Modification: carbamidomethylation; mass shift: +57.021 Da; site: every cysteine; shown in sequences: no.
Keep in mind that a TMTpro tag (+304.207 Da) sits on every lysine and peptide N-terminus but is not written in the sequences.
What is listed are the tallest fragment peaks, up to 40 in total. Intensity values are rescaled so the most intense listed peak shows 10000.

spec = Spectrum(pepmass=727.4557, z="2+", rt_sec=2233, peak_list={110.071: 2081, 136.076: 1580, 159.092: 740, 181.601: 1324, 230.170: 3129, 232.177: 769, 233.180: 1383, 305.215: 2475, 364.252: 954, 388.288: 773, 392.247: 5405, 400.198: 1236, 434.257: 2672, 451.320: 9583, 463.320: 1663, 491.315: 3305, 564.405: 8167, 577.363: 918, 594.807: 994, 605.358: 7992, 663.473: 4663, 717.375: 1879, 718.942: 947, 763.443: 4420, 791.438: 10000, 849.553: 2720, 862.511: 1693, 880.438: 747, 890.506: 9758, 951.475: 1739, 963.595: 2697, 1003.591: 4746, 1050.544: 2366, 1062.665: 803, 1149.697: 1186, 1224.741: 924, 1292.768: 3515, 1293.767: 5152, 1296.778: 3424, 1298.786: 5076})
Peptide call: SVNWVIK, probability 0.98
Calculated mass: 1452.8950 Da
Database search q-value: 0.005
Measured neutral mass: 1452.897 Da
Order not fixed by the main ion series: none
Peak labels:
m/z 451.320: y1
m/z 564.405: y2
m/z 663.473: y3
m/z 849.553: y4
m/z 963.595: y5
m/z 1062.665: y6
m/z 392.247: b1
m/z 491.315: b2
m/z 605.358: b3
m/z 791.438: b4
m/z 890.506: b5
m/z 1003.591: b6
m/z 364.252: a1
m/z 463.320: a2
m/z 577.363: a3
m/z 763.443: a4
m/z 862.511: a5
m/z 718.942: p-NH3²⁺
m/z 400.198: VNW internal
m/z 159.092: imm W
m/z 305.215: whole tag

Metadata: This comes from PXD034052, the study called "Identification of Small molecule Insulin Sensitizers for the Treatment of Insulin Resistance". The sample was taken from Mus musculus. Sample conditions: multiplex: pooled TMTpro-16plex channels of mixed experimental conditions. Proteolysis was carried out with trypsin. Fragmentation by HCD; spectra measured on Orbitrap Eclipse.